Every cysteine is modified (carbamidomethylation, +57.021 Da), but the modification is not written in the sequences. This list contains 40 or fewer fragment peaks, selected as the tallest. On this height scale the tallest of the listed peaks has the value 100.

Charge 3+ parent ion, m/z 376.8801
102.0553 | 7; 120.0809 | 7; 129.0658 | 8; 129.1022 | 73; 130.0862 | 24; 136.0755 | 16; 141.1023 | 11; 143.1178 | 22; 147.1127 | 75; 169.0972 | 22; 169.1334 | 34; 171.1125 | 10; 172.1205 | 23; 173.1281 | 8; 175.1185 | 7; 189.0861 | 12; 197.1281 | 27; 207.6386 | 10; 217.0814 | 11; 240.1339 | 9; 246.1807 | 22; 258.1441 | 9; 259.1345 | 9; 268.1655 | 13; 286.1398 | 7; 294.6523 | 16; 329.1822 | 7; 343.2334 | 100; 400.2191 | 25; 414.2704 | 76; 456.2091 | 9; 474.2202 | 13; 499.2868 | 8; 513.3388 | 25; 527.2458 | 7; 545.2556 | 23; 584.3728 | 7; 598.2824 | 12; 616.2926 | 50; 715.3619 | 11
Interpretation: SEKEAAVAPVK - 0.99
Calculated monoisotopic mass: 1127.6186 Da
Precursor error: -0.1 ppm
Explained intensity: 90%
Backbone bonds with an ion: 8 of 10
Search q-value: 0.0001
Taxon: Marchantia polymorpha
Measured neutral mass: 1127.618 Da
Residues whose order the peaks leave open: S1-E2, K3-E4
Ion assignments:
ion	m/z
y3	343.2334
y4	414.2704
y1	147.1127
y1-H2O	129.1022
b6	616.2926
int. PV-CO	169.1334
int. PV	197.1281
int. KEAA	400.2191
y5	513.3388
y1-NH3	130.0862
y3²⁺	172.1205
b5	545.2556
y2	246.1807
int. AV-CO	143.1178
int. AP	169.0972
int. VAP	268.1655
b4	474.2202
a2	189.0861
b6-H2O	598.2824
b2	217.0814
int. AP-CO	141.1023
b7	715.3619
y4²⁺	207.6386
int. AV	171.1125
b4-H2O	456.2091
int. EK-H2O	240.1339
int. EK	258.1441
int. KEA	329.1822
b5-H2O	527.2458
y6	584.3728
E immonium	102.0553

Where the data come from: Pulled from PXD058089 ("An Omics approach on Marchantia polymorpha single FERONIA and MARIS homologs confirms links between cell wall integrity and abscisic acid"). organism=Marchantia polymorpha. Experimental condition: run type: fraction series; material: thallus with rhizoids; pooled conditions: Tak-1, Tak-2, Mpfer-1, Mpmri-1; extract: strong cation exchange fractionation; fraction: SCX fraction 6. Digestion of the proteins employed trypsin. How were the spectra acquired? On Q Exactive Plus, using HCD.